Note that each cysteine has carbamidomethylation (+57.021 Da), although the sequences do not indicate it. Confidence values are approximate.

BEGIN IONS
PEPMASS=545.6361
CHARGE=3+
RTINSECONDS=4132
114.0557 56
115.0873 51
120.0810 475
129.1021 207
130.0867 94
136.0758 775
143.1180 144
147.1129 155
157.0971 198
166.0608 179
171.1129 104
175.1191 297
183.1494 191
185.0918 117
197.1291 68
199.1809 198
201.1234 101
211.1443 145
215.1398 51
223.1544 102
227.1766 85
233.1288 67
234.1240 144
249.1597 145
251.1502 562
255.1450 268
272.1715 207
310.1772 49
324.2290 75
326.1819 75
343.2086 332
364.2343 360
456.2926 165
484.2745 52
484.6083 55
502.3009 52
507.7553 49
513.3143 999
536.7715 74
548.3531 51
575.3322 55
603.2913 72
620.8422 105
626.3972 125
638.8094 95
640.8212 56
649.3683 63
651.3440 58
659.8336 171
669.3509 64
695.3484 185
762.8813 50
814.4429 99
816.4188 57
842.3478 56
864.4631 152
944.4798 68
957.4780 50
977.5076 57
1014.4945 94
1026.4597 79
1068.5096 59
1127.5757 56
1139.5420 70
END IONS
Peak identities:
120.0810,immonium F
129.1021,y1-H2O
130.0867,y1-NH3
147.1129,y1
157.0971,a2
185.0918,b2
484.2745,y13 3+
484.6083,y13 3+ 13C
507.7553,y9 2+
620.8422,y11 2+
957.4780,y8
1014.4945,y9
1127.5757,y10
Sequences that fit:
- PSPILLGPHDFSNIK 80%
- another sequence or form 20%
Observed mass: 1633.886 Da

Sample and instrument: Proteins were digested with trypsin. Spectra were recorded on Q Exactive HF-X using HCD fragmentation.